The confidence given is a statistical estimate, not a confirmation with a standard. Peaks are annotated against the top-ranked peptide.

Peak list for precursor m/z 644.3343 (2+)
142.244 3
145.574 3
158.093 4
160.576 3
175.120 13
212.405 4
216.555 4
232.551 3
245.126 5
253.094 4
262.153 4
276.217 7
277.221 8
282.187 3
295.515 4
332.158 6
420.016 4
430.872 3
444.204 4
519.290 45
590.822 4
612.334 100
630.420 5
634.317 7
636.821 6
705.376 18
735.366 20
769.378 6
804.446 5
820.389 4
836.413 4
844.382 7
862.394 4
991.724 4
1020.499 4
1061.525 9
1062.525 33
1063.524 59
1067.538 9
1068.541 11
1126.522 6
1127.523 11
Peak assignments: 175.120 -> y1, 262.153 -> y2, 519.290 -> y5, 634.317 -> y6, 735.366 -> y7, 836.413 -> y8, 769.378 -> b4, 158.093 -> y1-17, 245.126 -> y2-17, 332.158 -> y3-17, 705.376 -> b4-64, 804.446 -> b5-64, 612.334 -> precursor-64^2
Putative peptide: (tmtpro)-M(ox)TTDVASSR
Estimated confidence: 99%
Runners-up: n/a
Modified residues: a TMTpro tag on the N-terminus and oxidation on M1; Precursor error: +6.2 ppm; Matched intensity: 50%; Source protein: Liprin-alpha-2 (Ppfia2, Q8BSS9); Precursor neutral mass: 1286.654 Da

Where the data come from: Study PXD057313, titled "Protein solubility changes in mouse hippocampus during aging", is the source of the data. The sample is from Mus musculus. The study examines how protein solubility changes in the mouse hippocampus during aging, profiling soluble and insoluble protein fractions. Samples from different ages and fractions were labelled with 18-plex TMT, pooled, and fractionated by basic pH reverse phase chromatography, so each run holds all conditions. Recorded for this sample: run type: fraction series; material: hippocampus; fraction: 34. Proteolysis: trypsin. MS/MS on Orbitrap Exploris 480, fragmentation by HCD.